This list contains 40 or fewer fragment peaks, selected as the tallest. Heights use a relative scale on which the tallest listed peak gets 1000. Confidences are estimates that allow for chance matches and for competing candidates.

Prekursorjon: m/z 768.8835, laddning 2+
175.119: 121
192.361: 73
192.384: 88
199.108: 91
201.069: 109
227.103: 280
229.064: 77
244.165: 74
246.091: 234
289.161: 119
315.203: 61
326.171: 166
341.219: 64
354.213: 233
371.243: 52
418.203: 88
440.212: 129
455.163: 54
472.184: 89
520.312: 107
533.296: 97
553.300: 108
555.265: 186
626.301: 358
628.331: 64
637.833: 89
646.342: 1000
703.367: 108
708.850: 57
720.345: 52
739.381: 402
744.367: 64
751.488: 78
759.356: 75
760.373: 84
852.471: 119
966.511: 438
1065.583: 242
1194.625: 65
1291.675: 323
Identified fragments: y1 = 175.119 | int. PE-CO = 199.108 | int. PE = 227.103 | b2-NH3 = 229.064 | b2 = 246.091 | y2 = 289.161 | int. PEV = 326.171 | int. NII = 341.219 | y3 = 418.203 | int. NPEV = 440.212 | b4-NH3 = 455.163 | b4 = 472.184 | y9^2+ = 533.296 | int. PEVNI = 553.300 | y4 = 555.265 | y5 = 626.301 | y11-NH3^2+ = 637.833 | y11^2+ = 646.342 | y12^2+ = 703.367 | y6 = 739.381 | prec-NH3^2+ = 760.373 | y7 = 852.471 | y8 = 966.511 | y9 = 1065.583 | y10 = 1194.625 | y11 = 1291.675
Proposed peptide: MNPEVNIIAHENR
Probability correct: 0.99
Modified residues: none
Share of listed intensity explained: 81%
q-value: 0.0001
Taxon: Psylliodes chrysocephalus
Stretches of unproven order: none

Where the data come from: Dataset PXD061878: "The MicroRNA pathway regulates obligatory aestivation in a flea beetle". The sample was obtained from Psylliodes chrysocephalus. Whole bodies of four females pooled, urea/thiourea extraction, chloroform/methanol precipitation, trypsin digestion in RapiGest, C18 StageTip cleanup; nano-LC reversed phase on Q Exactive HF, data-dependent top-10 HCD, label-free quantification in MaxQuant. The peptides come from proteins digested with trypsin. MS2 fragmentation method: HCD.